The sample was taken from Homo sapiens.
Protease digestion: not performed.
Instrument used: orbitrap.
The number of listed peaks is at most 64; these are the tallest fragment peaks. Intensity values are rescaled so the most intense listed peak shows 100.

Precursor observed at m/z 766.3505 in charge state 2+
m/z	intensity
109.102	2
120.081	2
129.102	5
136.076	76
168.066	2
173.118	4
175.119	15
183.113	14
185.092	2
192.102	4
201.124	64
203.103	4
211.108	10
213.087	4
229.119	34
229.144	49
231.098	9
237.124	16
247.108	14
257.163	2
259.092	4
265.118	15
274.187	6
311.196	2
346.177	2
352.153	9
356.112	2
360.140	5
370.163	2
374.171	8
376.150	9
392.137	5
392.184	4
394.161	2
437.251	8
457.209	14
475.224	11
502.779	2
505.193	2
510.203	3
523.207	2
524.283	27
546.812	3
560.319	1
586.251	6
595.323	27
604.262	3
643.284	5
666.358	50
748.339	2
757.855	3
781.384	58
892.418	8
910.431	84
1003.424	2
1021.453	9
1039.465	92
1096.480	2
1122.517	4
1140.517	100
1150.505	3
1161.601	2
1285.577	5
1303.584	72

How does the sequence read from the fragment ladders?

Taking the precursor at m/z 766.3505 with its charge of 2+, we get a neutral mass of 1530.686 Da.

y series (read from the C-terminus; start 19.018, water plus a proton):
y1 175.119: +156.101 = R
y2 274.187: +99.068 = V
y3 437.251: +163.064 = Y
y4 524.283: +87.032 = S
y5 595.323: +71.040 = A
y6 666.358: +71.035 = A
y7 781.384: +115.026 = D
y8 910.431: +129.047 = E
y9 1039.465: +129.034 = E
y10 1140.517: +101.052 = T
y11 1303.584: +163.067 = Y
The gap from the last y ion to the whole peptide (MH+) is 228.11, which corresponds to a gap that may be D + L/I, or E + V, or M + P (this step gives no order)

Starting from a proton (1.007), the b series reads from the N-terminus:
b2 229.119: +228.112 = a gap that may be D + L/I, or E + V, or M + P (this step gives no order)
b3 392.184: +163.065 = Y

From these steps alone: <228.112>YTEEDAASYVR.

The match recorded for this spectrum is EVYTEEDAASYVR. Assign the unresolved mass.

EV accounts for the 228.112 gap (calc. 228.111).
Peptide mass: 1530.684 Da (calculated).

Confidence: almost certain, 99%
Peak assignments:
1140.517 y10
1039.465 y9
910.431 y8
136.076 Imm-Y
1303.584 y11
201.124 a2
781.384 y7
666.358 y6
229.119 b2
595.323 y5
524.283 y4
237.124 internal-YT-CO
265.118 internal-YT
175.119 y1
247.108 internal-YT-H2O
475.224 b4-H2O
211.108 b2-H2O
1021.453 y9-H2O
376.150 internal-YTE-H2O
231.098 internal-TE
437.251 y3
892.418 y8-H2O
374.171 b3-H2O
274.187 y2
360.140 internal-TEE
1285.577 y11-H2O
643.284 y11-H2O²⁺
1122.517 y10-H2O
213.087 internal-TE-H2O
392.184 b3
203.103 internal-TE-CO
259.092 internal-EE
604.262 b5-H2O
394.161 internal-YTE
523.207 internal-YTEE
257.163 y2-NH3